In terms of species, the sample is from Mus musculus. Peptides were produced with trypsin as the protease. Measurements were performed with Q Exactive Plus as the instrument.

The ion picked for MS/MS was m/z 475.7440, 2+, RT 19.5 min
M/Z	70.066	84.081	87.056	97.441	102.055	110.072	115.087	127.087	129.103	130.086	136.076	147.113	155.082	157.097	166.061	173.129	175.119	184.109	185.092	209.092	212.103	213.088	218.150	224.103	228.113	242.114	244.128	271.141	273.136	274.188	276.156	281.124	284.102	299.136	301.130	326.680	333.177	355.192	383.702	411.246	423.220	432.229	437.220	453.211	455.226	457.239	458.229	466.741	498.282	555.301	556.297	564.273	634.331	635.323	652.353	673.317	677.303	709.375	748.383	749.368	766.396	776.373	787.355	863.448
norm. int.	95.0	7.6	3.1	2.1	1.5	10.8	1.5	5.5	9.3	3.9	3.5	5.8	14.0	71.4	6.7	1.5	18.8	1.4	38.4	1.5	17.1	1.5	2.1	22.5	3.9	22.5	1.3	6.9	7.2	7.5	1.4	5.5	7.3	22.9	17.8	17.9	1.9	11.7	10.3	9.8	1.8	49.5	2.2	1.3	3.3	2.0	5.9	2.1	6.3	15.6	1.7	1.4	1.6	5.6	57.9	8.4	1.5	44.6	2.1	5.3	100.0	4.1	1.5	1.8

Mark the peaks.
175.119 (y_1 +R) | 274.188 (y_2 +V) | 411.246 (y_3 +H) | 498.282 (y_4 +S) | 555.301 (y_5 +G) | 652.353 (y_6 +P) | 326.680 (y_6++) | 709.375 (y_7 +G) | 355.192 (y_7++) | 766.396 (y_8 +G) | 383.702 (y_8++) | 863.448 (y_9 +P) | 432.229 (y_9++) | 185.092 (b_2 +SP) | 242.114 (b_3 +G) | 299.136 (b_4 +G) | 453.211 (b_6 +PG) | 677.303 (b_8 +SH) | 776.373 (b_9 +V) | 635.323 (y_6-NH3) | 748.383 (y_8-H2O) | 749.368 (y_8-NH3) | 423.220 (y_9-H2O++) | 224.103 (b_3-H2O) | 281.124 (b_4-H2O) | 157.097 (a_2) | 271.141 (a_4) | 466.741 (prec-H2O++) | 127.087 (int(PG-CO)) | 155.082 (int(PG)) | 212.103 (int(PGG)) | 70.066 (imm P) | 110.072 (imm H)

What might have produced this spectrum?
* SPGGPGSHVR - almost certain, 99%